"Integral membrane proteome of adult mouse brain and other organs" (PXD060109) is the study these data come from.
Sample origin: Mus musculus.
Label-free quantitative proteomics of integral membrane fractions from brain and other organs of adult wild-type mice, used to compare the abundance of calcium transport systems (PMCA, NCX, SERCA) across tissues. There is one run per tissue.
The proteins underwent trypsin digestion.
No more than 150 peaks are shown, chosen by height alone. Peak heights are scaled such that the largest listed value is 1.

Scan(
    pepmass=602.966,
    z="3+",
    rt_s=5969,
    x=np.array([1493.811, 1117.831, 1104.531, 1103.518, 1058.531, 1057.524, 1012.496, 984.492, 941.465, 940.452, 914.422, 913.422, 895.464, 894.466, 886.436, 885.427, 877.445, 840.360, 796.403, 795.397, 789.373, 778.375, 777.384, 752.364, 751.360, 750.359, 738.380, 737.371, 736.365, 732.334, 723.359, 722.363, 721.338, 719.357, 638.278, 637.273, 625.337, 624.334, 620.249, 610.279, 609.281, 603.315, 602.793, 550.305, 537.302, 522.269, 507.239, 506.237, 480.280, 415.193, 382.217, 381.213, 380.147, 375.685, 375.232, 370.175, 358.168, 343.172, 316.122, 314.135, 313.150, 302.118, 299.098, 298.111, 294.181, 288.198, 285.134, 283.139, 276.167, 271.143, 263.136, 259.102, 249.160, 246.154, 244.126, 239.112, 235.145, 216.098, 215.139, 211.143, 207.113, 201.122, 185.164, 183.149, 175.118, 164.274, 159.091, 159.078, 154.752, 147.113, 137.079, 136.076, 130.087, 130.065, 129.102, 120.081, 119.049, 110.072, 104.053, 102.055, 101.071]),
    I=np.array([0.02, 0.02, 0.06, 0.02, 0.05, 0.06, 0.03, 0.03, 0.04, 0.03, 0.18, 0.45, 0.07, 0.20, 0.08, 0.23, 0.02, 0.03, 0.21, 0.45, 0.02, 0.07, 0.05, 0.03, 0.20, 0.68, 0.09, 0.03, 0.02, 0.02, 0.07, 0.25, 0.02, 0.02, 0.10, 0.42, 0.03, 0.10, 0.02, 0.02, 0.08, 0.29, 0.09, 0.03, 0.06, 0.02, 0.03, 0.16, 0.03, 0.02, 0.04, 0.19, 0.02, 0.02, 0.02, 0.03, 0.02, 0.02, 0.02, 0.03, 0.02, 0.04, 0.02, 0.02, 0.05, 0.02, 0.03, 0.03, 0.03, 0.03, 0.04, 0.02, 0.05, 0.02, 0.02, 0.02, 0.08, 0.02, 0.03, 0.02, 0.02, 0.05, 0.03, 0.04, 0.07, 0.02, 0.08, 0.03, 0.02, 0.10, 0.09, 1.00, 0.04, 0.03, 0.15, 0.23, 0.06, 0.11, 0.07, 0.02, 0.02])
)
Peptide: RGEYMLYVGNSGVSFK
Est. probability: 99%
Matched intensity: 77%
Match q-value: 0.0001
Annotated peaks:
ion	m/z
Imm-Y	136.076
b6	750.359
y8	795.397
b7	913.422
b5	637.273
a6	722.363
Imm-F	120.081
a7	885.427
y8 isotope	796.403
y9	894.466
b6 isotope	751.360
y3	381.213
b7 isotope	914.422
b4	506.237
y1-18	129.102
y1	147.113
b5 isotope	638.278
y6	624.334
Imm-Y isotope	137.079
y7	738.380
a5	609.281
int(YV-28)	235.145
a7 isotope	886.436
y8-17	778.375
Imm-M	104.053
y9 isotope	895.464
y5	537.302
y10	1057.524
y2	294.181
y10 isotope	1058.531
y8-18	777.384
y1-17	130.087
y3 isotope	382.217
int(YV)	263.136
y4	480.280
b8	1012.496
b4 isotope	507.239
a8	984.492
y6 isotope	625.337
b6 2nd isotope	752.364
y9-17	877.445
int(GNS)	259.102
Imm-E	102.055
b5-17	620.249
int(VGNS)	358.168
b3	343.172
a5 isotope	610.279
b6^2+	375.685